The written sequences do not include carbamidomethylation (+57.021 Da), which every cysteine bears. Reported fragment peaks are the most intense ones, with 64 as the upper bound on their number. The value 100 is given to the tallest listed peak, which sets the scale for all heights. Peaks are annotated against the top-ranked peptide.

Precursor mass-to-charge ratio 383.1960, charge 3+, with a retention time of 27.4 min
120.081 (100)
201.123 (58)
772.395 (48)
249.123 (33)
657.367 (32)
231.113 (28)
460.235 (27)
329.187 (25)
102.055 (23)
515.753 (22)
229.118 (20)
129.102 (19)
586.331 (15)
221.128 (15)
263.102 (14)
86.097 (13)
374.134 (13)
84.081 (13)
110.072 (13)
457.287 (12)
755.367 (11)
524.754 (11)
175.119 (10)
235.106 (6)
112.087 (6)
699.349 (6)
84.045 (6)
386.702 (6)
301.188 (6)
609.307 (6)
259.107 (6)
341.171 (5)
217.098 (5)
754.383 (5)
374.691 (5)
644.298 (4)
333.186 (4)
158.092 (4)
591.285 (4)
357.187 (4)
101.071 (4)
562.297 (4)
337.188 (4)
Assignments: 120.081 immonium F; 201.123 a2+; 772.395 y7+; 657.367 y6+; 460.235 y8++; 329.187 y6++; 102.055 immonium E; 515.753 y9-H2O++; 229.118 b2+; 129.102 y1-H2O+; 586.331 y5+; 263.102 internal-FD; 84.081 immonium K-NH3; 457.287 y4+; 755.367 y7-NH3+; 524.754 y9++; 235.106 internal-FD-CO; 112.087 immonium R-NH3; 84.045 immonium E-H2O; 386.702 y7++; 301.188 y3+; 754.383 y7-H2O+; 357.187 internal-AER
Ranking:
1) VEFDAERGPK (99%)
Modifications: none | Elemental formula: C50H78N14O17 | Precursor error: -0.7 ppm | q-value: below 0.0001 | Protein: Cold-shock protein (NMQ05_01590, A0ACD4B760) | Protein positions: 48-57 | Precursor neutral mass: 1146.566 Da | Order taken from the database: G8-K10

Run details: Source species: Microbacterium sp. Recorded for this sample: strain: Viu2A. Cleaved with trypsin. Spectra from Q Exactive HF.